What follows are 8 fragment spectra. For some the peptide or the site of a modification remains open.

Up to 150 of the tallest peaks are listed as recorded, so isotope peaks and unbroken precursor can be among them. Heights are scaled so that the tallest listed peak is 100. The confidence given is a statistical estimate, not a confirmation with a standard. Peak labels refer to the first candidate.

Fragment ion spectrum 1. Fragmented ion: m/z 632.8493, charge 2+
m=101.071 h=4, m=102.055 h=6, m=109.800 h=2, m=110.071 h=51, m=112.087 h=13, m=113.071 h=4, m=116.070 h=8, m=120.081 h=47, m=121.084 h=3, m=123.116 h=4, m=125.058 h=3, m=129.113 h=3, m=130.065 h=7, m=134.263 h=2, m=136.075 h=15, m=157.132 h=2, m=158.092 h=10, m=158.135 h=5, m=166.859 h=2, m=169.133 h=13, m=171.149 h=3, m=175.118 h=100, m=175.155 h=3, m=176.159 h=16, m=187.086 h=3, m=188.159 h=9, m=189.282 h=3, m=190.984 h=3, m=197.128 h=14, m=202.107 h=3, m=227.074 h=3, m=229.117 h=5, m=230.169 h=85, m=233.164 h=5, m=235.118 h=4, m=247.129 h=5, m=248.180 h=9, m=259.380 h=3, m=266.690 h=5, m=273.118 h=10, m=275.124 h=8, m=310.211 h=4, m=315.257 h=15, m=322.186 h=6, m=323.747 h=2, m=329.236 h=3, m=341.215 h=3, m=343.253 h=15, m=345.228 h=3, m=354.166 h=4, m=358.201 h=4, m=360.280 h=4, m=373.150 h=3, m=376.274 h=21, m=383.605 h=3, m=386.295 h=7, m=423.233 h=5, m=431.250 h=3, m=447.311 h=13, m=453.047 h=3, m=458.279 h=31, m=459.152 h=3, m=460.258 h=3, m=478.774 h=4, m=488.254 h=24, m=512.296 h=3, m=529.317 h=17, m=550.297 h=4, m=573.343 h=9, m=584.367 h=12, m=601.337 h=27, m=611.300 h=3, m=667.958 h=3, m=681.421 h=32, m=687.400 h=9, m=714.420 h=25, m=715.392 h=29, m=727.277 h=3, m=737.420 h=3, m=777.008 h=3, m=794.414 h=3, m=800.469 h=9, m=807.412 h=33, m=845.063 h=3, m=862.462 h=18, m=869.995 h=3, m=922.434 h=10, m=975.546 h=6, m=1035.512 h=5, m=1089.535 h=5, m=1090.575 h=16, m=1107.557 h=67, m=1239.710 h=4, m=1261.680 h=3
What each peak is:
y1: 175.118
y4: 550.297
y6: 807.412
y7: 922.434
b1: 343.253
b2: 458.279
b3: 529.317
b4: 715.392
b5: 862.462
b6: 975.546
b7: 1090.575
y1-NH3: 158.092
y2-NH3: 273.118
a1: 315.257
a4: 687.400
internal-DAW: 373.150
Imm-R-NH3: 112.087
Imm-F: 120.081
Imm-R: 129.113
tag ion: 230.169
Imm-F 13C: 121.084
Suggested sequence: (tmt)-LDAWFLDR
ID confidence: fairly high

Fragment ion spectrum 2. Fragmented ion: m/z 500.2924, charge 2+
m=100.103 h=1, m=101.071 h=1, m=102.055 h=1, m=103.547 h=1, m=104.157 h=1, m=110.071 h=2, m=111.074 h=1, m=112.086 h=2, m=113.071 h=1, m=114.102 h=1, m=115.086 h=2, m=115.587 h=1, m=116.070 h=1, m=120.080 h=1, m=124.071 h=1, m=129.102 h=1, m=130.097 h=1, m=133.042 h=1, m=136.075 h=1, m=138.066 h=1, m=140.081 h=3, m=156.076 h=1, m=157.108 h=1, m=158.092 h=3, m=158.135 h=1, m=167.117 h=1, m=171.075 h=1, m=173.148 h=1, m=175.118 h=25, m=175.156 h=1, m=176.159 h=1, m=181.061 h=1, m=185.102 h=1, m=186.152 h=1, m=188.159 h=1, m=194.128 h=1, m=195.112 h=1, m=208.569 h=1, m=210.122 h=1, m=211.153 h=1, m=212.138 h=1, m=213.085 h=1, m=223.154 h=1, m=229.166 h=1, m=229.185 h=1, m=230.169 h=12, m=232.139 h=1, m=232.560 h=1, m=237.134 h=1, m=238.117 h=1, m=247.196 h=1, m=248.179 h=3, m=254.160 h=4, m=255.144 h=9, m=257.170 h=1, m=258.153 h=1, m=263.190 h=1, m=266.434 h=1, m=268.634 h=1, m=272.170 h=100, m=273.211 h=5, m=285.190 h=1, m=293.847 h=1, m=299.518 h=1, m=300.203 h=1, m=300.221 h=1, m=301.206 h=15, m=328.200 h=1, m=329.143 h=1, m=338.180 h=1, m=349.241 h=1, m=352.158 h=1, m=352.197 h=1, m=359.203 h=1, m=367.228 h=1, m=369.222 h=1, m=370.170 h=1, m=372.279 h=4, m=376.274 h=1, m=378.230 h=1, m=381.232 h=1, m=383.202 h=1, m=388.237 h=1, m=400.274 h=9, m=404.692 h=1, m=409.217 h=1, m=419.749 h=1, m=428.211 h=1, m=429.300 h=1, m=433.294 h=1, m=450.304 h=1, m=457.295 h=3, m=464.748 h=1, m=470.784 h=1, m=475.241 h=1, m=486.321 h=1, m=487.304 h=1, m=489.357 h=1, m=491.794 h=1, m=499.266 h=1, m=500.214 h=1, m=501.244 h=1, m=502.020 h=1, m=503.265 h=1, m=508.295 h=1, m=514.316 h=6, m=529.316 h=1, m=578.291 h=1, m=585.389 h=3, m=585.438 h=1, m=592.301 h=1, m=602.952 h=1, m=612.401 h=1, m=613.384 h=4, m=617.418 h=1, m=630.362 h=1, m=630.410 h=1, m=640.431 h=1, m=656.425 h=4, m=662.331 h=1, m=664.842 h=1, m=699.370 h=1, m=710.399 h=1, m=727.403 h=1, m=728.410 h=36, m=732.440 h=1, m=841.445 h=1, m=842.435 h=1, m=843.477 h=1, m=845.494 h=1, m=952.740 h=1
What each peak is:
y1: 175.118
y2: 272.170
y7: 699.370
b1: 301.206
b2: 400.274
b3: 457.295
b4: 514.316
b5: 613.384
b6: 728.410
y1-H2O: 157.108
y1-NH3: 158.092
y2-H2O: 254.160
y2-NH3: 255.144
y3-NH3: 370.170
b6-H2O: 710.399
a1: 273.211
a2: 372.279
a3: 429.300
a4: 486.321
a5: 585.389
internal-DP: 213.085
internal-GGVD: 329.143
Imm-R-NH3: 112.086
tag ion: 230.169
Suggested sequence: (tmt)-AVGGVDPR
ID confidence: fairly high

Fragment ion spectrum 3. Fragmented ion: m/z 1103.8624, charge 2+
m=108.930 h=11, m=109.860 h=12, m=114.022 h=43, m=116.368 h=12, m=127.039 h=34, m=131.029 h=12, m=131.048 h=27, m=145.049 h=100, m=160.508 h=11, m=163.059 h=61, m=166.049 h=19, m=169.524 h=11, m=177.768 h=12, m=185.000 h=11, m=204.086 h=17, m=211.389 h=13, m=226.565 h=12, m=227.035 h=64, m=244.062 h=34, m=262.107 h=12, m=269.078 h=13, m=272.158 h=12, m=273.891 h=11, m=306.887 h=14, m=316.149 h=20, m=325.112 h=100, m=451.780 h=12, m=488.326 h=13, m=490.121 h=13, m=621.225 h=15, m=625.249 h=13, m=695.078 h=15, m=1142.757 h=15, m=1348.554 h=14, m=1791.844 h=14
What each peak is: no assignments
Suggested sequence: no confident match

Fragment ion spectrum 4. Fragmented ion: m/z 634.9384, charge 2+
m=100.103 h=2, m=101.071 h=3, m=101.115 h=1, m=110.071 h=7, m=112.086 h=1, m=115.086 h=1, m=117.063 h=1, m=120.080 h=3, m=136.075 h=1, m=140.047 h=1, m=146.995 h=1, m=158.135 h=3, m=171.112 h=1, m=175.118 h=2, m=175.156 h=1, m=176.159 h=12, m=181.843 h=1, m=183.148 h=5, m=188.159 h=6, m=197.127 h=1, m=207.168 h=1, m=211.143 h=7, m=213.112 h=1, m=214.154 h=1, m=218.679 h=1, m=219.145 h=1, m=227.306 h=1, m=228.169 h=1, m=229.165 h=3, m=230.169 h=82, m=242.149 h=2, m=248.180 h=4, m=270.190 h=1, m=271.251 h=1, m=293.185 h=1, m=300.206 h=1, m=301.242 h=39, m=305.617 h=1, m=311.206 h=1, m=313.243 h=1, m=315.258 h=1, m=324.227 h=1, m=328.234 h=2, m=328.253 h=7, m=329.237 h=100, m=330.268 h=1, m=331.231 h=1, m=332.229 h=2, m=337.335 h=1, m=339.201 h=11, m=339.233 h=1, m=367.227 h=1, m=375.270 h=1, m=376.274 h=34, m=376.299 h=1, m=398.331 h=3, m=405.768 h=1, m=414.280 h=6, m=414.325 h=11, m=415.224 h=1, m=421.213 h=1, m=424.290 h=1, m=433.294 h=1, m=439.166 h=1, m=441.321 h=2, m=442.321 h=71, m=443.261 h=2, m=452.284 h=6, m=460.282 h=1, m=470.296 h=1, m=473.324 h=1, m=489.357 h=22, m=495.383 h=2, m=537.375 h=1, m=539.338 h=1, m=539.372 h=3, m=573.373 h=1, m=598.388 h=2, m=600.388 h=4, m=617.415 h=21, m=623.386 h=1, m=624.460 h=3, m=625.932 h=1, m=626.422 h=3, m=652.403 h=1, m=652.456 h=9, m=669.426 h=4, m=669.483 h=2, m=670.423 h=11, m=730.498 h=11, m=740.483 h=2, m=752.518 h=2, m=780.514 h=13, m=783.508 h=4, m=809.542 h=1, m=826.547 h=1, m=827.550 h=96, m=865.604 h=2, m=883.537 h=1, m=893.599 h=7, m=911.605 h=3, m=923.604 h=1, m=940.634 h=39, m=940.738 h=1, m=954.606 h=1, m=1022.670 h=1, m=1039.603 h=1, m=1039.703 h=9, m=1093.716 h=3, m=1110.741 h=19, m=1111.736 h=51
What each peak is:
y1: 376.274
y2: 489.357
y3: 617.415
y4: 730.498
y5: 827.550
y5 2+: 414.280
y6: 940.634
b1: 329.237
b2: 442.321
b3: 539.372
b4: 652.456
b5: 780.514
b6: 893.599
y3-NH3: 600.388
y5-NH3 2+: 405.768
y6-NH3: 923.604
a1: 301.242
a2: 414.325
a4: 624.460
a5: 752.518
a6: 865.604
p-H2O 2+: 625.932
p-NH3 2+: 626.422
internal-LP-CO: 183.148
internal-LP: 211.143
internal-LQ-CO: 214.154
internal-LQ: 242.149
internal-LPL: 324.227
internal-PLQ: 339.201
internal-LPLQ: 452.284
Imm-Q: 101.071
tag ion: 230.169
Suggested sequence: (tmt)-VLPLQLK(tmt)
ID confidence: fairly high

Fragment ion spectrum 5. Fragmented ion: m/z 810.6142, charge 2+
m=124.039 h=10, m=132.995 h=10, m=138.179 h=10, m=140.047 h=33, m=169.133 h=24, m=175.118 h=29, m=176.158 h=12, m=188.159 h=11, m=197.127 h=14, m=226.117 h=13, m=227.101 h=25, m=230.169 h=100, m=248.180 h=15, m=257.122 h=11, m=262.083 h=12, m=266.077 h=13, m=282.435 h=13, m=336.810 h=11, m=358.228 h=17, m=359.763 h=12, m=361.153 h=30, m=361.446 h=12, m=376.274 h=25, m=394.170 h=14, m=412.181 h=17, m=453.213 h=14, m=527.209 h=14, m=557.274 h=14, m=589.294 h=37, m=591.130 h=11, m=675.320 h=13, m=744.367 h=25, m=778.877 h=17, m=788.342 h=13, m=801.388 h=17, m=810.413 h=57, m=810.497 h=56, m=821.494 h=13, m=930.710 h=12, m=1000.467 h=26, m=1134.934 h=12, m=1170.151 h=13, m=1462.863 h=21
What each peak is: no assignments
Suggested sequence: no confident match

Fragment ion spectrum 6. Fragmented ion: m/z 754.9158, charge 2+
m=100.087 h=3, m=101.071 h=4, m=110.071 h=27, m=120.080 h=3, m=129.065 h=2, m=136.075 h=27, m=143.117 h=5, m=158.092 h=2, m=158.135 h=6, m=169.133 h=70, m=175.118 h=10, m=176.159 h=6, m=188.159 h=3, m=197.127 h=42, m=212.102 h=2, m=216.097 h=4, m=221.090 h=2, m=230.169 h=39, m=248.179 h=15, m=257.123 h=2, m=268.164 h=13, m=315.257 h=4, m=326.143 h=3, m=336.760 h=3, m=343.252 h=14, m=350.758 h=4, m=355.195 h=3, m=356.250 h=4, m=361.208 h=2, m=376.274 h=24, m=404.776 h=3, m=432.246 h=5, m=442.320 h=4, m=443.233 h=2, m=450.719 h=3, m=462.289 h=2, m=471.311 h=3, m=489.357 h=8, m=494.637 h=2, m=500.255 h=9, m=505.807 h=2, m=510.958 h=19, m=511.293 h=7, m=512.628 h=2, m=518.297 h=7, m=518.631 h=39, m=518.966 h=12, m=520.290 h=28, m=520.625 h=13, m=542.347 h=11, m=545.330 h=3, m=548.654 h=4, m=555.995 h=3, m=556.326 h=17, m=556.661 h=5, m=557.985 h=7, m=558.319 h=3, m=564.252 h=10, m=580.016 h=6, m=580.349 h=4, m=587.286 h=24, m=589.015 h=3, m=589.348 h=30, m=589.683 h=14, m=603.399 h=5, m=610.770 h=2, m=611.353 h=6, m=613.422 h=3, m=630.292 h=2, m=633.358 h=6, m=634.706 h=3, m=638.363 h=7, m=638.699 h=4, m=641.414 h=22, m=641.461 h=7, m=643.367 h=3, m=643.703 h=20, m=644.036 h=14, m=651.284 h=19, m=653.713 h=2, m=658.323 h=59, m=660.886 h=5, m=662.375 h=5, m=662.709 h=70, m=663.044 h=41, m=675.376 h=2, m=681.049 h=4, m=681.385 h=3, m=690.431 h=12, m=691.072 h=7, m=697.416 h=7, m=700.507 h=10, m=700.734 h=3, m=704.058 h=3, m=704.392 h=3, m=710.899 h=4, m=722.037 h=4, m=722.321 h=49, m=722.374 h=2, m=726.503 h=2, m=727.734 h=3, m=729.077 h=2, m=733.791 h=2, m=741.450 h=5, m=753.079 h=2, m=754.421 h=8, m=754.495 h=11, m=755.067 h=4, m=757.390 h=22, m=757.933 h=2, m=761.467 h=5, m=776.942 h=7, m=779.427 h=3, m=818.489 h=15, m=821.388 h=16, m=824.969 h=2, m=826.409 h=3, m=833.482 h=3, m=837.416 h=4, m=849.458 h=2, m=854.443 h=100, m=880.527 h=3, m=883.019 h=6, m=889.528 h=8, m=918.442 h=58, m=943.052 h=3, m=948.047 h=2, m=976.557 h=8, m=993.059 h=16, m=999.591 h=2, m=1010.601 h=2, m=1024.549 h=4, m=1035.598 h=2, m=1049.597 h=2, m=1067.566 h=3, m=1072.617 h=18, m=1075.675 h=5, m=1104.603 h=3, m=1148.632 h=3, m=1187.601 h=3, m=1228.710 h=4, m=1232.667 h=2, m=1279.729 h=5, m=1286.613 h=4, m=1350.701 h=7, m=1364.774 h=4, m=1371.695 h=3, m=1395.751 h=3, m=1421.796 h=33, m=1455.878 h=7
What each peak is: no assignments
Suggested sequence: no peptide assigned

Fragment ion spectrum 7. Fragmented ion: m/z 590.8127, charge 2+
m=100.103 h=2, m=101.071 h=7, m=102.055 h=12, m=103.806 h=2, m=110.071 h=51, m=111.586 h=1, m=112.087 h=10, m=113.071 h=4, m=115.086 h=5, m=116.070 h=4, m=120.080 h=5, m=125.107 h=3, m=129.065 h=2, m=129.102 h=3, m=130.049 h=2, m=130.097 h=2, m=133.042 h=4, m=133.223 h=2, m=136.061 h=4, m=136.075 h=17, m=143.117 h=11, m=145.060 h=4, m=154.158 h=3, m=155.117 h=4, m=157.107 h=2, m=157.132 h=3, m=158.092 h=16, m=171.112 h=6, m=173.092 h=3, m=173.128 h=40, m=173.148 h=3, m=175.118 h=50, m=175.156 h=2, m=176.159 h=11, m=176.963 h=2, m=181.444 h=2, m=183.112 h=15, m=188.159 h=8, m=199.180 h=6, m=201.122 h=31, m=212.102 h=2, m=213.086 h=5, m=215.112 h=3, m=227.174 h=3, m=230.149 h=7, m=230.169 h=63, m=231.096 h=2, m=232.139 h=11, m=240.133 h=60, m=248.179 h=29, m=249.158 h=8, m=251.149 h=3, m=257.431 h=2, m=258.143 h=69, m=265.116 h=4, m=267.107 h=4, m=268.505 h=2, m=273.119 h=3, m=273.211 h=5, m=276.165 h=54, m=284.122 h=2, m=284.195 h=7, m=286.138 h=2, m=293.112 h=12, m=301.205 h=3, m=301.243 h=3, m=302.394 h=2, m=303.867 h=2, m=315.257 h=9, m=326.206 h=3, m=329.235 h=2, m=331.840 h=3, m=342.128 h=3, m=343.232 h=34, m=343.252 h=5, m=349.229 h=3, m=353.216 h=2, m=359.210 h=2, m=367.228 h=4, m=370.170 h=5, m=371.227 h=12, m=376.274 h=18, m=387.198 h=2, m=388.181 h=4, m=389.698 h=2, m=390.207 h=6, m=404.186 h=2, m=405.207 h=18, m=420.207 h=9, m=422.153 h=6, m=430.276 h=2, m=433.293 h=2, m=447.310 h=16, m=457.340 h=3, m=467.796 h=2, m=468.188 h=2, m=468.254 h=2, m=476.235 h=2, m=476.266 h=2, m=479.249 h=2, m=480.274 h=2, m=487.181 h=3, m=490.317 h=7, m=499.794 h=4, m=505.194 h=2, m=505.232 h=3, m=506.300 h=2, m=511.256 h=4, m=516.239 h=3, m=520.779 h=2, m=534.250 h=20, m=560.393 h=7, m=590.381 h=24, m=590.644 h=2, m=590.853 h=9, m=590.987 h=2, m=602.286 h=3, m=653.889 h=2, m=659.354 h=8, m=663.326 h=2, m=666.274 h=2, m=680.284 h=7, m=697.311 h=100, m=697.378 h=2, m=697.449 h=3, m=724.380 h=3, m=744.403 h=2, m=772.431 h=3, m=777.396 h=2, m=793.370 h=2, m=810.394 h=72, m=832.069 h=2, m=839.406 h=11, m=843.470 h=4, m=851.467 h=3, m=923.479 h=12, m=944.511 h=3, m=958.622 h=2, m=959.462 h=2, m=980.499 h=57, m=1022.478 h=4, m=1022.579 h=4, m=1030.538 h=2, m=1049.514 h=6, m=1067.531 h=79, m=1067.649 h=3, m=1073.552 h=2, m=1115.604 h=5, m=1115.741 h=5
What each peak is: no assignments
Suggested sequence: unidentified

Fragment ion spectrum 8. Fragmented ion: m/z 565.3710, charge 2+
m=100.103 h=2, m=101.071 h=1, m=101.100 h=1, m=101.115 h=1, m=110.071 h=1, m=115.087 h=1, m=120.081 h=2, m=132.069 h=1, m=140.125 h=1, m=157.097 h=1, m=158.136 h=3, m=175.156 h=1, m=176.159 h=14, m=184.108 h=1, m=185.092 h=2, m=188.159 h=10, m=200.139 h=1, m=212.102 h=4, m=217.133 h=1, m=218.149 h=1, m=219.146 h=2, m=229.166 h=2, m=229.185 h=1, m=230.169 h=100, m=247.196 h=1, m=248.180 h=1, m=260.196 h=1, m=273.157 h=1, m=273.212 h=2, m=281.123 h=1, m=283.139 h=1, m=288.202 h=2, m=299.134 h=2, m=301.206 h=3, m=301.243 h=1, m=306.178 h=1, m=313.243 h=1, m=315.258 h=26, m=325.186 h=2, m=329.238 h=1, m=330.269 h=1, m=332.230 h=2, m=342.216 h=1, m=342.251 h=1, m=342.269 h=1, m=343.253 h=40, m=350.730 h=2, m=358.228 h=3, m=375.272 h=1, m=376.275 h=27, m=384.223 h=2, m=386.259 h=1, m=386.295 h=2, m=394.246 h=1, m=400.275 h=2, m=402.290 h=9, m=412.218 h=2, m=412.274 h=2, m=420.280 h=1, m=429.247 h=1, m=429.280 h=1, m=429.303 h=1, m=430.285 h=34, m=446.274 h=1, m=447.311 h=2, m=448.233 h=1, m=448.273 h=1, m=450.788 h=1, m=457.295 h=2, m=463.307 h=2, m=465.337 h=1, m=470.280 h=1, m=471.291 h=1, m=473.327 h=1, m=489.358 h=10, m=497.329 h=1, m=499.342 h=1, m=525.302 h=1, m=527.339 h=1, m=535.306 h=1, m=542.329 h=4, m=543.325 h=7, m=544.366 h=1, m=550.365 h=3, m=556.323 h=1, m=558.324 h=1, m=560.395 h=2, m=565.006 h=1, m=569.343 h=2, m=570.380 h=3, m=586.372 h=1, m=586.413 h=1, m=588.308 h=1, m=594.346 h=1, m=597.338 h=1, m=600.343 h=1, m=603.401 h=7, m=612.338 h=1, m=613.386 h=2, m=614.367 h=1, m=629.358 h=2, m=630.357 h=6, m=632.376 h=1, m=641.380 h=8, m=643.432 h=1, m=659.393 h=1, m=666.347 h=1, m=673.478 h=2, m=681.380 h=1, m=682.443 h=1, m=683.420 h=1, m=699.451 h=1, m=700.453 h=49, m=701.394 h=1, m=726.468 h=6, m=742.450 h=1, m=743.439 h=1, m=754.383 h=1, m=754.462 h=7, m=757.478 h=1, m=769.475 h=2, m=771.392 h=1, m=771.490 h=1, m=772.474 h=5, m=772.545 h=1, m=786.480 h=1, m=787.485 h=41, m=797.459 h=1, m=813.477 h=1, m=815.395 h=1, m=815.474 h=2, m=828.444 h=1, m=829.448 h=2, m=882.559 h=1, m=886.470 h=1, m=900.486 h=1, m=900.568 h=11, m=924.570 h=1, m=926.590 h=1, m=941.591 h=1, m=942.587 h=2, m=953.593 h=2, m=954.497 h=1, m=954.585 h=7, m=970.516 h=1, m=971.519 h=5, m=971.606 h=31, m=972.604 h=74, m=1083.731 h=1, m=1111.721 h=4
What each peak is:
y1: 376.275
y2: 489.358
y3: 586.413
y4: 643.432
y5: 700.453
y5 2+: 350.730
y6: 787.485
y6 2+: 394.246
b1: 343.253
b2: 430.285
b5: 641.380
b6: 754.462
y5-NH3: 683.420
y5-NH3 2+: 342.216
y6-H2O: 769.475
b2-H2O: 412.274
a1: 315.258
a2: 402.290
a5: 613.386
a6: 726.468
internal-GGP: 212.102
internal-SGGP: 299.134
internal-GGPL: 325.186
tag ion: 230.169
Suggested sequence: (tmt)-LSGGPLK(tmt)
ID confidence: fairly high

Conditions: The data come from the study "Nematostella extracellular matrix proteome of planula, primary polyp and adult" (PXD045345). Derived from Nematostella vectensis. The digesting enzyme was trypsin. Which instrument? Q Exactive.